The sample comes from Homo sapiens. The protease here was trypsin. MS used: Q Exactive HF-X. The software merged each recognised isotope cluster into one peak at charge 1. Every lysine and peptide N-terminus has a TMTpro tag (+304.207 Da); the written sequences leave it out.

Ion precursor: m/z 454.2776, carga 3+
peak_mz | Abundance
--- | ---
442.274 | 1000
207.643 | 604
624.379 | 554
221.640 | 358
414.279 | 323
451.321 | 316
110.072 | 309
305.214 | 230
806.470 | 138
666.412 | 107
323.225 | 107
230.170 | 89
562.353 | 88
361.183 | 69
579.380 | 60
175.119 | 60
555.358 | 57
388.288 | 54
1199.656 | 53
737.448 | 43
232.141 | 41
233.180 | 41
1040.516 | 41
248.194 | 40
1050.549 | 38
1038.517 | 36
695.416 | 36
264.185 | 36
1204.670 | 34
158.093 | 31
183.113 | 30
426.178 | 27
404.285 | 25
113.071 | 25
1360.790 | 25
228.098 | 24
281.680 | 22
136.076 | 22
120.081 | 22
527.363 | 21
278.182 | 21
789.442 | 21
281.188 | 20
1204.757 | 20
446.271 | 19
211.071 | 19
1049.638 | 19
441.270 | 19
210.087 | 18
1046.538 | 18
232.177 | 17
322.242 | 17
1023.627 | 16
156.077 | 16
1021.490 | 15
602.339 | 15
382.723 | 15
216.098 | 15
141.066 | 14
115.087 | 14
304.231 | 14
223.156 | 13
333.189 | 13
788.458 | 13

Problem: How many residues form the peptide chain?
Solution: It has 7 residues.

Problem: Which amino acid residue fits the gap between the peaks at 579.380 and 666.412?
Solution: The observed gap, 87.032, agrees with the residue mass of serine (S), 87.032.

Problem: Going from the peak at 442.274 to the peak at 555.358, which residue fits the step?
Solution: The peaks are 113.084 apart, matching leucine or isoleucine (L/I) with residue mass 113.084.

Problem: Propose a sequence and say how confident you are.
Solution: HLS(-18.01)ASQK (0.90)

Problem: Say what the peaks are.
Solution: 110.072 [immonium H] | 113.071 [int S(-18.01)A-28] | 141.066 [int S(-18.01)A] | 183.113 [int LS(-18.01)] | 210.087 [int S(-18.01)AS-18] | 216.098 [int SQ] | 221.640 [b1^2+] | 228.098 [int S(-18.01)AS] | 278.182 [b2^2+] | 281.680 [y2-17^2+] | 305.214 [whole tag] | 382.723 [b5-18^2+] | 414.279 [a1] | 442.274 [b1] | 451.321 [y1] | 527.363 [a2] | 555.358 [b2] | 562.353 [y2-17] | 579.380 [y2] | 624.379 [b3] | 666.412 [y3] | 695.416 [b4] | 737.448 [y4] | 788.458 [y5-18] | 789.442 [y5-17] | 806.470 [y5]